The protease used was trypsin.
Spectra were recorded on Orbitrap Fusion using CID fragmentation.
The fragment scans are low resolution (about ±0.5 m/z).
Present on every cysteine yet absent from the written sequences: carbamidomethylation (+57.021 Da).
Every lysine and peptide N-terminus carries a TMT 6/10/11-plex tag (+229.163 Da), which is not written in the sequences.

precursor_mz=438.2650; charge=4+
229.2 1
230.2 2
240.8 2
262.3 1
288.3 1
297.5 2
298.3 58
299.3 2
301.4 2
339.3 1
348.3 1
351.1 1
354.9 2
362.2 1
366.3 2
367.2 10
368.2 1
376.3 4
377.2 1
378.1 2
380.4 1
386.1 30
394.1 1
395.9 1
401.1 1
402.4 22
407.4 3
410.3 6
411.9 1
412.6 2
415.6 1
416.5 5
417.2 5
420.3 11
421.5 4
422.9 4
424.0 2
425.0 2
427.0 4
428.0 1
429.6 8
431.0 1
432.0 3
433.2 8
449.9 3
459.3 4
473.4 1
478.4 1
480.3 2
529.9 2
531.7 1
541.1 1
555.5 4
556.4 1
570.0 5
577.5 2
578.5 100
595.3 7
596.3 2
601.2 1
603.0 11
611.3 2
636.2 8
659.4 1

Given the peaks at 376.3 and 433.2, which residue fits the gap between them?
The gap amounts to 56.9; the matching residue is glycine (G) at residue mass 57.0.

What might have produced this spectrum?
HLDPIRENLGK [almost certain]

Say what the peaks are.
298.3 is b3^2; 367.2 is b1; 368.2 is b1 13C; 376.3 is y1; 377.2 is y1 13C; 386.1 is y8^3; 402.4 is b8^3; 433.2 is y2; 529.9 is y7^2; 578.5 is y8^2; 595.3 is b3; 596.3 is b3 13C; 603.0 is b8^2; 636.2 is y9^2

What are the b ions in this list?
b1, b3 and b8.

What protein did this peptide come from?
Receptor-interacting serine/threonine-protein kinase 1 (RIPK1, Q13546), residues 586 to 596.

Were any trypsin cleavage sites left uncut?
Yes, 1; the enzyme did not cut after R6.